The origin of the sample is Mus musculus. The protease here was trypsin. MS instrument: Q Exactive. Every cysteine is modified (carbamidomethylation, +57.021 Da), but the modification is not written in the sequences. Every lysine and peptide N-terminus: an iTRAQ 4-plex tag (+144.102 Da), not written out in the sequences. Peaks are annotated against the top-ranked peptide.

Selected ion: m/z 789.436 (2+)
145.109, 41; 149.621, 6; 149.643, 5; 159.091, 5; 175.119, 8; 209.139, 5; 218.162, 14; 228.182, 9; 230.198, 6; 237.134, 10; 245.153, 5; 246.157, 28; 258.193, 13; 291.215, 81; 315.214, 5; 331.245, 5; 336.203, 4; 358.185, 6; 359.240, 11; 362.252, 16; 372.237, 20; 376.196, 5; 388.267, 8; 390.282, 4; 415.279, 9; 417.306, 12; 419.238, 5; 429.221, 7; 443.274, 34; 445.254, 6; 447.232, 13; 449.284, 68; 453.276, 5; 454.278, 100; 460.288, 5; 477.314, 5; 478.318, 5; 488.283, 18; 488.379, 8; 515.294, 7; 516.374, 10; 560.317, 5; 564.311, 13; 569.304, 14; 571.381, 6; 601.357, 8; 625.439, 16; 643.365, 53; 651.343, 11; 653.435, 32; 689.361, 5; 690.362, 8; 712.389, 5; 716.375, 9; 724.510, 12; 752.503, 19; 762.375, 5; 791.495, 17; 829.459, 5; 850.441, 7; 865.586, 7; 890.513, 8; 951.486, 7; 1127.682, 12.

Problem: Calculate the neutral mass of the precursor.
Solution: It comes to 1576.857 Da, via (m/z − 1.00728) × 2.

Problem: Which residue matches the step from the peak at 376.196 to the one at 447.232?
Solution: It works out to 71.036, which fits alanine (A) (residue mass 71.037).

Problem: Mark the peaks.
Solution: {"291.215": "y1", "390.282": "y2", "477.314": "y3", "445.254": "y7++", "376.196": "b3", "447.232": "b4", "560.317": "b5", "689.361": "b6", "460.288": "y3-NH3", "358.185": "b3-H2O", "429.221": "b4-H2O", "419.238": "a4", "145.109": "cleaved tag"}

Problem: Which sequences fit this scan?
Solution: SGSALEPSVESVK
Match probability: 0.99

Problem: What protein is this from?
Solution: Protein phosphatase 1B (Ppm1b, P36993), residues 91 to 103.

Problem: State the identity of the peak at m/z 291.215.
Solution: Ion: y1. m/z: 291.215. Corresponds to the last residue (K), charge 1+.

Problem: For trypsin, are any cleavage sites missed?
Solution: Count: 0.

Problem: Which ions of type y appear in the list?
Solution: y1, y2, y3 and y7.